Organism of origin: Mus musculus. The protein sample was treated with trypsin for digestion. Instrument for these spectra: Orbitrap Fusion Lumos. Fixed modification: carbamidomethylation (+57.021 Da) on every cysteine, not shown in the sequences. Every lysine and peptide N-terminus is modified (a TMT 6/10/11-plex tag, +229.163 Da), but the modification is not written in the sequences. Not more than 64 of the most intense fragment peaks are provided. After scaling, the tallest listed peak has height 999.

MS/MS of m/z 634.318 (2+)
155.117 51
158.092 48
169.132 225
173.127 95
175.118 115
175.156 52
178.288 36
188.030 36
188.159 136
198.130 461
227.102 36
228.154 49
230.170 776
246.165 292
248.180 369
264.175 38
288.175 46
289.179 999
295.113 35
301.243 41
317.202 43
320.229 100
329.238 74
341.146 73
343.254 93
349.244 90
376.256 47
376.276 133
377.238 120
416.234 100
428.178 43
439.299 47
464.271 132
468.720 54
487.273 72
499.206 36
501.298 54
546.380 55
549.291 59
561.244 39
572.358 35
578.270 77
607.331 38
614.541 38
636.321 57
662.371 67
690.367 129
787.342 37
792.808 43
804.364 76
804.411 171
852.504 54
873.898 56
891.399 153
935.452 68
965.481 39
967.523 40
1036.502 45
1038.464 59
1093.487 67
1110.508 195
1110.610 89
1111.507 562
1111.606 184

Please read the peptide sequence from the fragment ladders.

A neutral mass of 1266.621 Da follows from the precursor at m/z 634.318 with charge 2+.

The y series is read from the C-terminus and starts from water plus a proton (19.018):
y1 175.118: +156.100 = R
y? 578.270: +403.152 = an unassigned stretch
y? 804.364: +226.094 = a gap that may be E + P (this step gives no order)
y? 891.399: +87.035 = S
Gap between the last y ion and the whole peptide (MH+): 376.23 = F with the terminal +229.16

From a start of one proton (1.007), the b ions read from the N-terminal end:
b1 377.238: +376.231 = F with the terminal +229.16
b2 464.271: +87.033 = S
b4 690.367: +226.096 = a gap that may be E + P (this step gives no order)
b5 804.411: +114.044 = N
b6 935.452: +131.041 = M
b7 1036.502: +101.050 = T
(MH+ - H2O) less the final b ion: 213.12 = a gap that may be G + R, or N + V (this step gives no order)

Across the two ladders, b 1036.502 to the complement of y 175.118: 57.02 = G

That gives FS(226.096 Da)NMTGR; these steps do not settle the rest.

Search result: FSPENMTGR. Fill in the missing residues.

PE accounts for the 226.096 gap (calc. 226.095).
The whole peptide comes to 1266.623 Da, against 1266.621 measured.

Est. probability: 99%
Labelled peaks: {"158.092": "y1-NH3", "175.118": "y1", "230.170": "intact tag", "349.244": "a1", "377.238": "b1", "464.271": "b2", "561.244": "y5-NH3", "578.270": "y5", "662.371": "a4", "690.367": "b4", "787.342": "y7-NH3", "804.364": "y7", "804.411": "b5", "891.399": "y8", "935.452": "b6", "1036.502": "b7"}